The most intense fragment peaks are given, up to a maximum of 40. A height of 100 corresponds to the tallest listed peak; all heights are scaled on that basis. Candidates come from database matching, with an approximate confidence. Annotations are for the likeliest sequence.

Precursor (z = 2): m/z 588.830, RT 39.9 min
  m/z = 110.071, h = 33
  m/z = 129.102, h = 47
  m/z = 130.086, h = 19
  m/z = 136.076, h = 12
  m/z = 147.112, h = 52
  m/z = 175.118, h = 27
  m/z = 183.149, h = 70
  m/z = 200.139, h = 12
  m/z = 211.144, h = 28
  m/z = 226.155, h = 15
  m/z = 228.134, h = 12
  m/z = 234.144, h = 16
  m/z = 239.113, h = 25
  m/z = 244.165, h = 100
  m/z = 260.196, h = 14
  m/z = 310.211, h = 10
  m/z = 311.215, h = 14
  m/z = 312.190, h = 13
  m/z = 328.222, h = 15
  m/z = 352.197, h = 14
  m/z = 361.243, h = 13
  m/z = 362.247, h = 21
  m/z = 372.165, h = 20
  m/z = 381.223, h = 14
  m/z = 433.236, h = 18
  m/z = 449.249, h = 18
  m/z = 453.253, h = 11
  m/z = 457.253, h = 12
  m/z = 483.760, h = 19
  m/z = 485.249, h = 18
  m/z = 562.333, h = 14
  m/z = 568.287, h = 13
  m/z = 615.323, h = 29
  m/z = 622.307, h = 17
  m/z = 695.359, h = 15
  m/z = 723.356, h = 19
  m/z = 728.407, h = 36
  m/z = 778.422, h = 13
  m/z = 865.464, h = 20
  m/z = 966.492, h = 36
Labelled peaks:
147.11 → y1 +K
244.17 → y2 +P
381.22 → y3 +H
615.32 → y5 +SF
728.41 → y6 +I
865.46 → y7 +H
433.24 → y7++
483.76 → y8++ +T
211.14 → b2 +PI
312.19 → b3 +T
449.25 → b4 +H
562.33 → b5 +I
129.10 → y1-H2O
130.09 → y1-NH3
226.16 → y2-H2O
778.42 → b7-H2O
183.15 → a2
239.11 → int TH
352.20 → int ITH
372.17 → int SFH
485.25 → int HISF
110.07 → immonium H
Top candidate: PITHISFHPK
Confidence: 0.99
PTMs: none; Explained intensity: 69%; Bond coverage: 7 of 9; Protein: U3 small nucleolar RNA-associated protein 4 homolog (UTP4, Q969X6); Protein's organism: Homo sapiens; Residues whose order the peaks leave open: P1-I2, S6-F7

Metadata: Sample origin: Homo sapiens. Experimental condition: clinical group: histologically normal; time: adult; material: CD8+ T cells; extract: basic reversed-phase peptide fractionation; method: basic reversed-phase fractionation, LTQ Orbitrap Elite; fraction: 16. The peptide ions were fragmented by HCD.